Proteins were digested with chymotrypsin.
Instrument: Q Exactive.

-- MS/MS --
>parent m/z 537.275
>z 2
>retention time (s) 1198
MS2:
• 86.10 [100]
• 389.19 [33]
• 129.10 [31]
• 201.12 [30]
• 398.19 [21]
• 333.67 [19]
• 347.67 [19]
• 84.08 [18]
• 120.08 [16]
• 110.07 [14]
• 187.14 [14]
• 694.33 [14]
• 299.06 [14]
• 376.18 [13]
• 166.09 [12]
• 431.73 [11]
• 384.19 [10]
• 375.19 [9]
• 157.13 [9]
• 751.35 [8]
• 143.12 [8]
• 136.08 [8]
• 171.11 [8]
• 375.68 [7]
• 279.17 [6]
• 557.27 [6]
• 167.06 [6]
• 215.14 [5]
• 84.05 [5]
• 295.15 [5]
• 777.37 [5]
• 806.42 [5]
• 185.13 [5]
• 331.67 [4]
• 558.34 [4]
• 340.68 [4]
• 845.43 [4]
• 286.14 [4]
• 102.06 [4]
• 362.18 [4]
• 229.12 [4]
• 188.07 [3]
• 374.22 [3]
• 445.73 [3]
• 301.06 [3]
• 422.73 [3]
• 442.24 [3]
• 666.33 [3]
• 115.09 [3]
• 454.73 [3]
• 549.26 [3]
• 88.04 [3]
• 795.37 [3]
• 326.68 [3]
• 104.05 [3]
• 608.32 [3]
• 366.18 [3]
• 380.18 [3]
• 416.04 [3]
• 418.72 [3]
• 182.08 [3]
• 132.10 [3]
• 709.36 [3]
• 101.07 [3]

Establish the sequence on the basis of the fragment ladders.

Precursor (2+) at m/z 537.275: neutral mass 1072.535 Da.

y series, read from the C-terminus, starting from water plus a proton (19.018):
y1 166.09: +147.07 = F
y2 279.17: +113.08 = L/I
y ion 845.43: +566.26 = a stretch that the mass alone does not identify
Difference between MH+ and the last y ion: 228.11 = maybe D + L/I, or E + V, or M + P; order not shown

b ions: N-terminus first, starting mass one proton (1.007):
b2 229.12: +228.11 = maybe D + L/I, or E + V, or M + P; order not shown
b3 286.14: +57.02 = G
b4 442.24: +156.10 = R
b5 557.27: +115.03 = D
b6 694.33: +137.06 = H
b7 795.37: +101.04 = T
(MH+ - H2O) less the final b ion: 260.16 = maybe F + L/I; order not shown

Reading, N- to C-terminus: [gap 228.11]GRDHTLF (unresolved stretches are given as masses). Leu and Ile weigh the same, so both are written L.

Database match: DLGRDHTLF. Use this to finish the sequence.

Gap 228.11 -> DL (228.111)
Peptide mass: 1072.530 Da (calculated).

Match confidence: confident
Labelled peaks: immonium L/I (86.10), a1 (88.04), immonium H (110.07), immonium F (120.08), int(LG-CO) (143.12), y1 (166.09), int(LG) (171.11), int(TL-CO) (187.14), a2 (201.12), int(TL) (215.14), b2 (229.12), y2 (279.17), b3 (286.14), b6(2+) (347.67), b7-H2O(2+) (389.19), b7(2+) (398.19), b4 (442.24), b8-H2O(2+) (445.73), b8(2+) (454.73), b5 (557.27), a6 (666.33), b6 (694.33), b7-H2O (777.37), b7 (795.37), y7 (845.43)